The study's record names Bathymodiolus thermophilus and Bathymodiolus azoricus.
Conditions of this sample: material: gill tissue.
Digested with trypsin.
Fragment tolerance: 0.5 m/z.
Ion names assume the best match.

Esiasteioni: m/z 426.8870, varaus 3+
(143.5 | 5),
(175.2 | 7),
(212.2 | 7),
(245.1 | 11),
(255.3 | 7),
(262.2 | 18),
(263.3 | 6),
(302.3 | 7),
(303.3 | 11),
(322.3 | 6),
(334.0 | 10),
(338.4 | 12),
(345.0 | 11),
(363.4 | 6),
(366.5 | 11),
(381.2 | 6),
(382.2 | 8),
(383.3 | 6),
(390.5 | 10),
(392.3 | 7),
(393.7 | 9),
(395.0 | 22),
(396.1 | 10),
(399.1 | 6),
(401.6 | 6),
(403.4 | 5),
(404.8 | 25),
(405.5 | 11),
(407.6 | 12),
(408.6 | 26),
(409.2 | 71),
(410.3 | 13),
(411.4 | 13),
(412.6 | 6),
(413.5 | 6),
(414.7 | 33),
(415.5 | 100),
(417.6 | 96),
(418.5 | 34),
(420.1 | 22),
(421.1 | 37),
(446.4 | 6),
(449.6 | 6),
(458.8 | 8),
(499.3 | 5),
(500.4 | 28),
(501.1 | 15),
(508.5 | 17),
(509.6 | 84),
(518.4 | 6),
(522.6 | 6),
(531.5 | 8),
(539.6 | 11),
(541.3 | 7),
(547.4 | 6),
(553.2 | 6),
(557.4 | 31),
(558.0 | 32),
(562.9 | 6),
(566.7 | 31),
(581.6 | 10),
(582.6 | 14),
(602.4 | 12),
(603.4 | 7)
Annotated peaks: 175.2 is y1 | 303.3 is y2 | 547.4 is y4 | 338.4 is y6++ | 395.0 is y7++ | 458.8 is y8++ | 509.6 is y9++ | 566.7 is y10++ | 262.2 is b2 | 245.1 is b2-NH3 | 421.1 is parent-H2O+++
Match: FNTQIGAEDKR - secure, 99%
PTMs: none; Formula: C54H87N17O19; Theoretical neutral mass: 1277.6364 Da; Intensity explained: 22%; Backbone bonds with an ion: 8 of 10